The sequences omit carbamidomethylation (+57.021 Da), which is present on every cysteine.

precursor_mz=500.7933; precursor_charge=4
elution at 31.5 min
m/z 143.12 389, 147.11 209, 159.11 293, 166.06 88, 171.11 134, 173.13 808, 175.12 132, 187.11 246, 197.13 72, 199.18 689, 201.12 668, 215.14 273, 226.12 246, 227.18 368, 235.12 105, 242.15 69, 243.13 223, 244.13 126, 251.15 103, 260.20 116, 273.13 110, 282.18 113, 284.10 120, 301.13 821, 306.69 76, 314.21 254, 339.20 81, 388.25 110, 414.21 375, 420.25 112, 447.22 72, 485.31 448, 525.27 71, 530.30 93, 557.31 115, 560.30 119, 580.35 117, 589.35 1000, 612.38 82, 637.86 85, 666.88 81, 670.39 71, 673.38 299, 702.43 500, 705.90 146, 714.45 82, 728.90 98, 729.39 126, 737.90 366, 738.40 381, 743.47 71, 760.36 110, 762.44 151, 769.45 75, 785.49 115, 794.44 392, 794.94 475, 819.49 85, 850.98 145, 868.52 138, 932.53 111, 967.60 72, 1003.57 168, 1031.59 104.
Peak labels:
  147.11 y(1)
  260.20 y(2)
  388.25 y(3)
  485.31 y(4)
  714.45 y(6)
  785.49 y(7)
  932.53 y(8)
  1031.59 y(9)
  580.35 y(10)++
  637.86 y(11)++
  673.38 y(12)++
  737.90 y(13)++
  794.44 y(14)++
  850.98 y(15)++
  187.11 b(2)
  868.52 y(8)-CH4SO
  967.60 y(9)-CH4SO
  705.90 y(13)-CH4SO++
  728.90 y(13)-H2O++
  762.44 y(14)-CH4SO++
  282.18 b(3)-H2O
  159.11 a(2)
  314.21 int. SLL
  339.20 int. PQL
  729.39 y(13)-H2O++ M+1
  738.40 y(13)++ M+1
  794.94 y(14)++ M+1
Sequence: VSLLLEADKVM[Oxidation]ATKPQLK
Probability correct: 99%
Formula: C89H158N22O27S | Intensity explained: 37% | Bonds covered: 15 of 17 | Species: Coprothermobacter proteolyticus

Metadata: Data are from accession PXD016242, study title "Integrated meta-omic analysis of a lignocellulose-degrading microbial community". Conditions of this sample: organism: SEM1b microbial consortium (Ruminiclostridium thermocellum, Coprothermobacter proteolyticus, Methanothermobacter thermautotrophicus and others); material: cells from culture; medium: spruce cellulose medium; time: 23 h. The digest was prepared with trypsin. Mass spectrometer Q Exactive, fragmentation HCD.